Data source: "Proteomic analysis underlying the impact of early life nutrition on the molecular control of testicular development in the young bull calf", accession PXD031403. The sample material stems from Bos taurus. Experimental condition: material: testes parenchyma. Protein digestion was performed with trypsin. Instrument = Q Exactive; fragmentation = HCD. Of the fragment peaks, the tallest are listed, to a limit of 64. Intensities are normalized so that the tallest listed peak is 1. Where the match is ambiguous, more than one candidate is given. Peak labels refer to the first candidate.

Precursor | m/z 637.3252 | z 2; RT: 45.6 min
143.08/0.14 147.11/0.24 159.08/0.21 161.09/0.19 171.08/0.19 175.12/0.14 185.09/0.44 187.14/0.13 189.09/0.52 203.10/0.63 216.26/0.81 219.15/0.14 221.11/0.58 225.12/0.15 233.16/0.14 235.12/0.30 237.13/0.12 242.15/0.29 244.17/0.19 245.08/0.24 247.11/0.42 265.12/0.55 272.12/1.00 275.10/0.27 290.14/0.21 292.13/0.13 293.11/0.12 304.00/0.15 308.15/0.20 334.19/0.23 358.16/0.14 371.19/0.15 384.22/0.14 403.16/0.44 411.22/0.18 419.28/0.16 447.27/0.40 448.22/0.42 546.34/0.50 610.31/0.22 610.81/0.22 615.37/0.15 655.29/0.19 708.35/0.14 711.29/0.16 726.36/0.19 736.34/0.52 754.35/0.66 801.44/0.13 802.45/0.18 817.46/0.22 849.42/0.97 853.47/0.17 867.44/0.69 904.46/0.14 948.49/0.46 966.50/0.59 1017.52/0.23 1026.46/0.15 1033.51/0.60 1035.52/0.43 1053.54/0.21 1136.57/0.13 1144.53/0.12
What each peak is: [(221.11, "y2 +TT"), (308.15, "y3 +S"), (853.47, "y8"), (293.11, "b2 +EY"), (655.29, "b5 +QPH"), (754.35, "b6 +V"), (867.44, "b7 +I"), (966.50, "b8 +V"), (1053.54, "b9 +S"), (203.10, "y2-H2O"), (290.14, "y3-H2O"), (275.10, "b2-H2O"), (403.16, "b3-H2O"), (736.34, "b6-H2O"), (849.42, "b7-H2O"), (948.49, "b8-H2O"), (1035.52, "b9-H2O"), (1136.57, "b10-H2O"), (265.12, "a2"), (726.36, "a6"), (161.09, "internal ST-CO"), (171.08, "internal ST-H2O"), (189.09, "internal ST"), (235.12, "internal PH"), (237.13, "internal HV"), (292.13, "internal YQ"), (334.19, "internal PHV"), (447.27, "internal PHVI"), (546.34, "internal PHVIV")]
Plausible peptides:
1. EYQPHVIVSTT (confidence 99%)
Formula: C57H88N14O19 | Calculated monoisotopic mass: 1272.6350 Da | Error: +0.7 ppm | Bonds covered: 7 of 10 | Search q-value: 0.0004 | From protein: Alpha-adducin (ADD1, A0A3Q1MTX3) | Location: 580-590 | Taxon: Bos taurus | Specificity: one end was not made by the enzyme | Order taken from the database: E1-Y2, P4-H5